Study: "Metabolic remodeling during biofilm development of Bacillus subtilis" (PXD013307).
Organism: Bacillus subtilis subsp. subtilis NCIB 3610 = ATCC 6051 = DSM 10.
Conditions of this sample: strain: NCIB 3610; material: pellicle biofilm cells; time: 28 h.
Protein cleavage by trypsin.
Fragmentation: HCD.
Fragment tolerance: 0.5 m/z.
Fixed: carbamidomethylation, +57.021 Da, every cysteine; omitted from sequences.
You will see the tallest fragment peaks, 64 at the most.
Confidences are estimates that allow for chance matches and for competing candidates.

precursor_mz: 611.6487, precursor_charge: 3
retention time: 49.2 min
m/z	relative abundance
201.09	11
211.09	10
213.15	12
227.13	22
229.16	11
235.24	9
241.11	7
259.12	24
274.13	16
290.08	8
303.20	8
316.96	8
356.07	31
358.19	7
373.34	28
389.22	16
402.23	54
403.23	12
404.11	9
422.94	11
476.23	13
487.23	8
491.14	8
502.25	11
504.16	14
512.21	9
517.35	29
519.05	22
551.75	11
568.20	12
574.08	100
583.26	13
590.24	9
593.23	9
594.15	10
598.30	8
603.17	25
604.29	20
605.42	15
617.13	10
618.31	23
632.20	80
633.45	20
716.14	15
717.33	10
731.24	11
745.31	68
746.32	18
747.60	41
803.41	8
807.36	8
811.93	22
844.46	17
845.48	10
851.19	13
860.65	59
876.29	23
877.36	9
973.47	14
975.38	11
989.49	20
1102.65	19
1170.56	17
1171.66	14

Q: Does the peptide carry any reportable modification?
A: No modification to report.

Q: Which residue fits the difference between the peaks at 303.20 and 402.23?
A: With a residue mass of 99.07, valine (V) matches the gap of 99.03.

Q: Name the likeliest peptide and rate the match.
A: IPEEYVEEVIDDVRK (secure, 99%)

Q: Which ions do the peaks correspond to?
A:
211.09 → b2
259.12 → y4(2+)
303.20 → y2
373.34 → y6(2+)
402.23 → y3
403.23 → y3+i
422.94 → y7(2+)
487.23 → y8(2+)
517.35 → y4
551.75 → y9(2+)
574.08 → y14(3+)
632.20 → y5 or b5
731.24 → b6
745.31 → y6
746.32 → y6+i
747.60 → y12(2+)
811.93 → y13(2+)
844.46 → y7
845.48 → y7+i
860.65 → y14(2+)
973.47 → y8
989.49 → b8
1102.65 → y9

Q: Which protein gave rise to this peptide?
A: Uncharacterized protein (zpdR, S5DTQ0), residues 69 to 83.